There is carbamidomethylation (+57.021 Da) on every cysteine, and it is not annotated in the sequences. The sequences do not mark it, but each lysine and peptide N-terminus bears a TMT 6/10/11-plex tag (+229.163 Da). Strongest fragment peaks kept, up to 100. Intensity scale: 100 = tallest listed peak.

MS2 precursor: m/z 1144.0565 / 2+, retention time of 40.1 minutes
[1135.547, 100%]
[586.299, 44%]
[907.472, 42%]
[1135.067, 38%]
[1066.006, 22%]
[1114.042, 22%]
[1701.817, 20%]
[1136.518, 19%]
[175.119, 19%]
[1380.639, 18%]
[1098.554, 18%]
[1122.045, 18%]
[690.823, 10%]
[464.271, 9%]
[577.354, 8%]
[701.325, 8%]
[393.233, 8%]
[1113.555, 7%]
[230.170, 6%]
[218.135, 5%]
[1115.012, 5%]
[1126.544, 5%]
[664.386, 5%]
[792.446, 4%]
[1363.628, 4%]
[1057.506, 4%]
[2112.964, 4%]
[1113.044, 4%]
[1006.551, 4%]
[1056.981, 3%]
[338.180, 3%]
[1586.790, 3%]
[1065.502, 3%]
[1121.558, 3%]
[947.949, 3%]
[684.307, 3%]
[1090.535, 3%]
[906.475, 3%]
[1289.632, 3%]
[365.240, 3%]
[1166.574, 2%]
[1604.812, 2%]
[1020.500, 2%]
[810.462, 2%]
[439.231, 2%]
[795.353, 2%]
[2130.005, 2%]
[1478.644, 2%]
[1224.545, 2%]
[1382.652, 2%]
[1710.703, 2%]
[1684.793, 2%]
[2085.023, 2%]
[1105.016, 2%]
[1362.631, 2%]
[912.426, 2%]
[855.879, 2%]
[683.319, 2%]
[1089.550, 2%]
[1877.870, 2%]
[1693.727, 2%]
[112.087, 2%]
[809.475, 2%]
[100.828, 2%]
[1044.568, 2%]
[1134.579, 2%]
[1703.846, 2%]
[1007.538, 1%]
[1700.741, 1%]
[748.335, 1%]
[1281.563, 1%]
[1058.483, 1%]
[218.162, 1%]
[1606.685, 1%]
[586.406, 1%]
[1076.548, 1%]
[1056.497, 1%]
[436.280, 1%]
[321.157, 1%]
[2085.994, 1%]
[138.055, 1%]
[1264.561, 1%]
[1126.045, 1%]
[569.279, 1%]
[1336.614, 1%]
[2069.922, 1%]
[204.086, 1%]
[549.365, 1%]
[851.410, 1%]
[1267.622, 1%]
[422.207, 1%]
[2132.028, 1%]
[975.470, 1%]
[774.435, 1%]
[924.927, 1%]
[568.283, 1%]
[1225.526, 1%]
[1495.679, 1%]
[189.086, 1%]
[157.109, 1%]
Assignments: 175.119 (y1), 338.180 (y2), 439.231 (y3), 586.299 (y4), 701.325 (y5), 1020.500 (y7), 1281.563 (y9), 1380.639 (y10), 690.823 (y10^2), 1495.679 (y11), 748.335 (y11^2), 855.879 (y13^2), 912.426 (y14^2), 947.949 (y15^2), 393.233 (b1), 464.271 (b2), 577.354 (b3), 664.386 (b4), 792.446 (b5), 907.472 (b6), 1006.551 (b7), 1166.574 (b8), 1267.622 (b9), 1586.790 (b11), 1701.817 (b12), 851.410 (b12^2), 975.470 (b14^2), 157.109 (y1-H2O), 321.157 (y2-NH3), 422.207 (y3-NH3), 568.283 (y4-H2O), 569.279 (y4-NH3), 683.319 (y5-H2O), 684.307 (y5-NH3), 1362.631 (y10-H2O), 1363.628 (y10-NH3), 1478.644 (y11-NH3), 1606.685 (y12-NH3), 1693.727 (y13-NH3), 1877.870 (y15-NH3), 774.435 (b5-H2O), 1684.793 (b12-NH3), 365.240 (a1), 436.280 (a2), 549.365 (a3), 1135.547 (parent-NH3^2), 112.087 (imm. R-NH3), 230.170 (cleaved tag)
Rank 1: YALSQDVCTYRDFTYR
How sure: 99%
PTMs: only the fixed ones | Monoisotopic mass: 2286.0942 Da | Error: +1.9 ppm | Backbone bonds with an ion: 14 of 15 | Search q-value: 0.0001 | Organism: Rattus norvegicus

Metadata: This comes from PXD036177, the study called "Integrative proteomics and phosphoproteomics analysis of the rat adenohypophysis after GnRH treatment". This one is from Rattus norvegicus. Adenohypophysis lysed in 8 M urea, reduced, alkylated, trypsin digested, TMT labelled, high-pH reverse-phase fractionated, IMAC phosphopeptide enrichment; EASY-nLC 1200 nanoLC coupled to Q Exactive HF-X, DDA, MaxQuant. Conditions of this sample: material: adenohypophysis; multiplexed conditions: negative control and GnRH (gonadorelin) treated. The digest was prepared with trypsin. The spectra were recorded with HCD fragmentation.